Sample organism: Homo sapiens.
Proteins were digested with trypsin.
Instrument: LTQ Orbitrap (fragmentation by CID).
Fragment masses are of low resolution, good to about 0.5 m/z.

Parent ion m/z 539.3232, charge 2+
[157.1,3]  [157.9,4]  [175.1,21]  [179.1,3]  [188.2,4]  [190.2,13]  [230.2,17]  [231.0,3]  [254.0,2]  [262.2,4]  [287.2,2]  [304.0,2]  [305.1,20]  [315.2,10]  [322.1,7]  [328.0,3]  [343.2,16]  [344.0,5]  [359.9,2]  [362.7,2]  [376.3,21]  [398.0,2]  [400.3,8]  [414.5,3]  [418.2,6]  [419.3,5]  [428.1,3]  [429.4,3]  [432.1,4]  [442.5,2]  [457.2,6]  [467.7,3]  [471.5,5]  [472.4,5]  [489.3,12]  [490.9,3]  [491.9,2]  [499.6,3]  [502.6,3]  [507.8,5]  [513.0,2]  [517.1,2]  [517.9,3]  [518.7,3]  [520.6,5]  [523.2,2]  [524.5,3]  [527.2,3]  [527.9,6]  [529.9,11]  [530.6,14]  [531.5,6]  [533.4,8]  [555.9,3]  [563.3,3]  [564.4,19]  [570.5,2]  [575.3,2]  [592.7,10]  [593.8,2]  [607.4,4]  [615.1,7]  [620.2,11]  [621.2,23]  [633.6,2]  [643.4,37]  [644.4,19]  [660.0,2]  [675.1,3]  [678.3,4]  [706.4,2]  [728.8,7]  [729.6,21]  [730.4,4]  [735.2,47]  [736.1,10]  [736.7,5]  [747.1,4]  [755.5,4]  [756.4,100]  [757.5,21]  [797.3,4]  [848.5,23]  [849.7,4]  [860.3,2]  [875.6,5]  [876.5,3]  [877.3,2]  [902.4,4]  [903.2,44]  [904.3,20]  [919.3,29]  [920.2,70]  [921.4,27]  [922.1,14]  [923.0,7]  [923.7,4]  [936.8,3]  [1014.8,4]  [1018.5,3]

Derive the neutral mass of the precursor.
Neutral mass = 2 × (m/z − 1.00728) = 1076.632 Da.

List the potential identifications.
[+229.1629]-LGGWLFR, probability 0.98

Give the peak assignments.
{"y1 +R": 175.1, "y2 +F": 322.1, "y4 +WL": 621.2, "y5 +G": 678.3, "y6 +G": 735.2, "b1 +[+229.1629]-L": 343.2, "b2 +G": 400.3, "b3 +G": 457.2, "b4 +W": 643.4, "b5 +L": 756.4, "y2-NH3": 305.1, "y3-NH3": 418.2, "a1": 315.2, "b4 isotope": 644.4, "y6 isotope": 736.1, "b5 isotope": 757.5}

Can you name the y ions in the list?
y1, y2, y4, y5 and y6.

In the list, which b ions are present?
b1, b2, b3, b4 and b5.

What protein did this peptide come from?
3 beta-hydroxysteroid dehydrogenase type 7 (HSD3B7, Q9H2F3), residues 212 to 218.

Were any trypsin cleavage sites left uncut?
No missed sites.